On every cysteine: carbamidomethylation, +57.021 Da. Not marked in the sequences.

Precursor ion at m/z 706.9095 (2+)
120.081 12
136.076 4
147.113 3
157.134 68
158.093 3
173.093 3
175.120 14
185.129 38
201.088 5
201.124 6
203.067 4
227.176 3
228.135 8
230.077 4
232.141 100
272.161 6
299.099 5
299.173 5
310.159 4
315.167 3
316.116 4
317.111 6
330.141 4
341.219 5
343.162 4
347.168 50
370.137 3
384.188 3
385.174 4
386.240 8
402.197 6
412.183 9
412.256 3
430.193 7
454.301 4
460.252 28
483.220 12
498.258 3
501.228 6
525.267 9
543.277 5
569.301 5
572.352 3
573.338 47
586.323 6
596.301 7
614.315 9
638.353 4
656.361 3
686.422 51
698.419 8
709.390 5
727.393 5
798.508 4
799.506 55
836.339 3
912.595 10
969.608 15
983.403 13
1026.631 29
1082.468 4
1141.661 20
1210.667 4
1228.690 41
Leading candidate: ALSDGGLLILLN(+0.98)GR [0.99]
Theoretical neutral mass: 1411.8035 Da | Mass error: +0.7 ppm | Bonds covered: 12 of 13 | Species: Sordaria macrospora | Measured neutral mass: 1411.804 Da
Peak identities:
157.134 → a2
158.093 → y1-NH3
175.120 → y1
185.129 → b2
201.124 → internal LS
203.067 → internal SD
227.176 → internal LL
228.135 → internal GGL
230.077 → internal DGG
232.141 → y2
272.161 → b3
317.111 → internal SDGG
330.141 → y3-NH3
341.219 → internal GGLL
343.162 → internal DGGL
347.168 → y3
460.252 → y4
483.220 → b6-H2O
501.228 → b6
573.338 → y5
586.323 → a7
596.301 → b7-H2O
614.315 → b7
686.422 → y6
709.390 → b8-H2O
727.393 → b8
799.506 → y7
912.595 → y8
969.608 → y9
1026.631 → y10
1141.661 → y11
1228.690 → y12

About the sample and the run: Material from Sordaria macrospora was analysed. Sample details: material: mycelium; medium: Sordaria Westergaard's medium with 50 nM biotin and 40 mg/L arginine; time: 4 days growth; treatment: biotin boost 10 µM, 30 min; extract: biotin affinity purification (Strep-Tactin). Proteolysis: trypsin. The data come from Q Exactive HF. Charge deconvolution was applied to those fragments whose charge was readable.